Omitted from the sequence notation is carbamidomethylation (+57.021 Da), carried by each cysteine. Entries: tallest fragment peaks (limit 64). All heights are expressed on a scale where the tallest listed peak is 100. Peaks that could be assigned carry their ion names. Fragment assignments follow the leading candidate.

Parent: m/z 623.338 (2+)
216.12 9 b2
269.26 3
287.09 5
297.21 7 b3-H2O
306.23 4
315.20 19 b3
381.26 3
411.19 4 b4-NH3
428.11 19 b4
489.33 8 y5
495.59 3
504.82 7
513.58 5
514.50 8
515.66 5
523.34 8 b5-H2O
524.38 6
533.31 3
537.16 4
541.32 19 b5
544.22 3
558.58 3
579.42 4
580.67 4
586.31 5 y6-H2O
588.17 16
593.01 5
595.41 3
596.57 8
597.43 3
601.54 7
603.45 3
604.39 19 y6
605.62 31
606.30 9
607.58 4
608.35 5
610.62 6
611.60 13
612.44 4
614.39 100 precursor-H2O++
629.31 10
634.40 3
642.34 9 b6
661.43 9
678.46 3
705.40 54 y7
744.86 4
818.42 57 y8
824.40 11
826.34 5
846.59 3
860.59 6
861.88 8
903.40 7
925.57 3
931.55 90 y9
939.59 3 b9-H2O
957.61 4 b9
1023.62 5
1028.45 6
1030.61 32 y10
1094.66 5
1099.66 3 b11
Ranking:
#1 NTVLITDEAAAK: very strong, 99%
Mods: none | Monoisotopic mass: 1244.6612 Da | Share of listed intensity explained: 63% | Protein's organism: Staphylococcus aureus | Residues whose order the peaks leave open: N1-T2, E8-A9

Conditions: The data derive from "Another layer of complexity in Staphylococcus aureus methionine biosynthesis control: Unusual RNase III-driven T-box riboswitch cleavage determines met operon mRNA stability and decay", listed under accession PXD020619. In terms of species, the sample is from Staphylococcus aureus subsp. aureus str. Newman. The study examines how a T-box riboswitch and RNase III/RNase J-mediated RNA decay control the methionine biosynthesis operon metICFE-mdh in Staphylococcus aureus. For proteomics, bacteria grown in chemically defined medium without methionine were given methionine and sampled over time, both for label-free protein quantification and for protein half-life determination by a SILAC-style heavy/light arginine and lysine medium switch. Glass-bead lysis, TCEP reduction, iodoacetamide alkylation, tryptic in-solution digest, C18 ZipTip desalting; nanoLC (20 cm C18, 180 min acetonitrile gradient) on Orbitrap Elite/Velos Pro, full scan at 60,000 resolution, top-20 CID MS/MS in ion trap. Sample details: strain: Newman; material: cells; medium: chemically defined medium without methionine; treatment: methionine addition after methionine deprivation; dose: 10 mM methionine; time: 240 min after methionine addition; method: Orbitrap Elite, label-free. Protease for the digest: trypsin. Precursors were fragmented using CID. Fragment tolerance: 0.5 m/z.